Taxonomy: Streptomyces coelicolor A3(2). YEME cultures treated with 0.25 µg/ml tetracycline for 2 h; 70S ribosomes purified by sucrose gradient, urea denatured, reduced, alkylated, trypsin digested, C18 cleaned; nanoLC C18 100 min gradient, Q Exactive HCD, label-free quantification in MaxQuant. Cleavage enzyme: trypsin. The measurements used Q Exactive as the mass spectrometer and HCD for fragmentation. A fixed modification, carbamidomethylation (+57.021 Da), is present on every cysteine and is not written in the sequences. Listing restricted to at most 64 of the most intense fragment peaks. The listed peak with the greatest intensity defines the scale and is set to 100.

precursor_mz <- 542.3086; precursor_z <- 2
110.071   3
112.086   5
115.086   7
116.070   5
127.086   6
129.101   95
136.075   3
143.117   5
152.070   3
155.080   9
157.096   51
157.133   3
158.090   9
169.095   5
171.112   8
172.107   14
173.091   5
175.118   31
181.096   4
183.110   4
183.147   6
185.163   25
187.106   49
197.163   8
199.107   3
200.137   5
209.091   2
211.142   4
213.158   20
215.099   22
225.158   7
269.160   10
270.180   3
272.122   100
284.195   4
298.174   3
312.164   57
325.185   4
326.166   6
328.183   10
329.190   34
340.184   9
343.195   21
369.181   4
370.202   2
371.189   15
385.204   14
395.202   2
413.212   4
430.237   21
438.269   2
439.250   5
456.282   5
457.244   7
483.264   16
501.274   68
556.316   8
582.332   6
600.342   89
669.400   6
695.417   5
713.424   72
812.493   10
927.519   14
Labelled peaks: Imm-R-NH3 at 112.086 | int PG-CO at 127.086 | a(2) at 129.101 | int VA-CO at 143.117 | int PG at 155.080 | b(2) at 157.096 | y(1)-NH3 at 158.090 | int VA at 171.112 | int AT at 173.091 | y(1) at 175.118 | int TP-H2O at 181.096 | int VL-CO at 185.163 | int VD-CO at 187.106 | int TP at 199.107 | int VL at 213.158 | int VD at 215.099 | b(3) at 272.122 | int LVA at 284.195 | y(3)-NH3 at 312.164 | int DVL at 328.183 | y(3) at 329.190 | a(4) at 343.195 | b(4) at 371.189 | y(4)-NH3 at 413.212 | y(4) at 430.237 | y(5)-H2O at 483.264 | y(5) at 501.274 | y(6)-H2O at 582.332 | y(6) at 600.342 | y(7)-H2O at 695.417 | y(7) at 713.424 | y(8) at 812.493 | y(9) at 927.519
Peptide matches:
- GVDVLVATPGR	very strong
PTMs: none; Elemental formula: C47H82N14O15; Calculated monoisotopic mass: 1082.6084 Da; Mass error: -5.3 ppm; Cleavages seen: 8 of 10; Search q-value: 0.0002; Precursor neutral mass: 1082.603 Da; Residues whose order the peaks leave open: G1-V2, P9-G10